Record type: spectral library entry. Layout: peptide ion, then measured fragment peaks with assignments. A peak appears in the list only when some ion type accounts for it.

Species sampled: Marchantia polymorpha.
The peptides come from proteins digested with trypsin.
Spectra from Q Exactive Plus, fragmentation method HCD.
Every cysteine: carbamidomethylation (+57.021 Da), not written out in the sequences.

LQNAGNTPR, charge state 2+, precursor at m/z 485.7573
729.363 100 <y7>
242.150 31 <b2>
544.283 23 <y5>
615.321 19 <y6>
225.123 18 <b2-NH3>
420.209 15 <y8-H2O²⁺>
840.395 12 <y8-NH3>
175.119 12 <y1>
272.171 11 <y2>
712.339 9 <y7-NH3>
681.330 9 <b7-H2O>
129.066 6 <internal AG>
857.418 4 <y8>
214.155 4 <a2>
373.219 4 <y3>
255.145 3 <y2-NH3>
158.092 3 <y1-NH3>
101.071 3 <imm. Q>
112.087 2 <imm. R-NH3>
429.214 2 <y8²⁺>
How sure: 0.99